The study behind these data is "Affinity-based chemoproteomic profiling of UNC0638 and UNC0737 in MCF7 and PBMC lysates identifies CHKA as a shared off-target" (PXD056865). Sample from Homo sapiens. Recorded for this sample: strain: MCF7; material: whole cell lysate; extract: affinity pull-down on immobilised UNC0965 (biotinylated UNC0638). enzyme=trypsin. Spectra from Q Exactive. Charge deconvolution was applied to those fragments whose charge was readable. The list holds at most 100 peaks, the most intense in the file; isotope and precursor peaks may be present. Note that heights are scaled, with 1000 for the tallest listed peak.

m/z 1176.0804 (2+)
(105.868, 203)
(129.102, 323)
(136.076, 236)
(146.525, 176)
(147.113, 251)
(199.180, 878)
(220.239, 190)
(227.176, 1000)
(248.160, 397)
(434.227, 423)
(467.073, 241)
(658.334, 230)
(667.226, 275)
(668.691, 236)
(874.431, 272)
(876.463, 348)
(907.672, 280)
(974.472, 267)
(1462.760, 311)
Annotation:
* 147.113 = y1 +K
* 248.160 = y2 +T
* 434.227 = y4 +GE
* 876.463 = y8
* 227.176 = b2 +LL
* 658.334 = b7
* 129.102 = y1-H2O
* 199.180 = a2
Best candidate: LLASEGSTMDEIDLESILGETK
Estimated confidence: good, 90%
Intensity explained: 59%
Bonds covered: 6 of 21
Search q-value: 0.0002
From protein: Chromodomain-helicase-DNA-binding protein 1-like (CHD1L, Q86WJ1)
Protein positions: 525-546
Taxon: Homo sapiens
Measured neutral mass: 2350.146 Da
Stretches of unproven order: A3-S7, T8-L14, E15-L18, G19-E20